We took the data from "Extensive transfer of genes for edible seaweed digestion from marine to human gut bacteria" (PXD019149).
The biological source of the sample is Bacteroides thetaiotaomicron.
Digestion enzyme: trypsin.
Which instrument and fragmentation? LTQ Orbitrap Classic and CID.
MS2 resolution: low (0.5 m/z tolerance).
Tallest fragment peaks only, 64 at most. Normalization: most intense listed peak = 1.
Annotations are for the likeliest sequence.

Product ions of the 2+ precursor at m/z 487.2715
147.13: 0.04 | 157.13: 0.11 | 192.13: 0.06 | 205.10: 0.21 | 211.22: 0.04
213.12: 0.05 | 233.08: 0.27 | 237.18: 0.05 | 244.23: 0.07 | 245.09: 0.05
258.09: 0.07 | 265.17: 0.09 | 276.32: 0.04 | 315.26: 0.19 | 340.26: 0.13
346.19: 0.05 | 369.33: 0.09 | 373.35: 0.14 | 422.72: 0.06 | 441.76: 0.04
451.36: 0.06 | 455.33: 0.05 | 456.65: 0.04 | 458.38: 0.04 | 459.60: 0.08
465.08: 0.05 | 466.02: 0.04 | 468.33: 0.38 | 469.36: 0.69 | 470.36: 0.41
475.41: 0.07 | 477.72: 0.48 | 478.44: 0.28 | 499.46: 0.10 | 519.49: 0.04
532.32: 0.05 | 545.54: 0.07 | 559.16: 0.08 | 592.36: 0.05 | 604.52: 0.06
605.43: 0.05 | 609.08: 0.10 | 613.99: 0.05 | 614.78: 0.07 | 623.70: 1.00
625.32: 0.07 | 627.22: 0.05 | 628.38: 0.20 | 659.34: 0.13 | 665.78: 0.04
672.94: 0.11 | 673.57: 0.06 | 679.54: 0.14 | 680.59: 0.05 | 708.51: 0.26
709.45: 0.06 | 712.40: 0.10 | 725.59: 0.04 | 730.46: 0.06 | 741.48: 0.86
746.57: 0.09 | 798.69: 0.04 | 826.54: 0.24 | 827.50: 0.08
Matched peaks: 147.13 [y1 +K]; 244.23 [y2 +P]; 315.26 [y3 +A]; 499.46 [y5 +AI]; 628.38 [y6 +E]; 741.48 [y7 +L]; 233.08 [b2 +TM]; 346.19 [b3 +L]; 659.34 [b6 +EAI]; 730.46 [b7 +A]; 712.40 [b7-H2O]; 205.10 [a2]; 478.44 [prec-H2O 2+]
Peptide: TMLEAIAPK (confidence 99%)
Monoisotopic mass: 972.5314 Da; Precursor mass error: -3.0 ppm; Explained intensity: 29%; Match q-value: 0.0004; Measured neutral mass: 972.528 Da; Residues the ladder does not order: T1-M2, A5-I6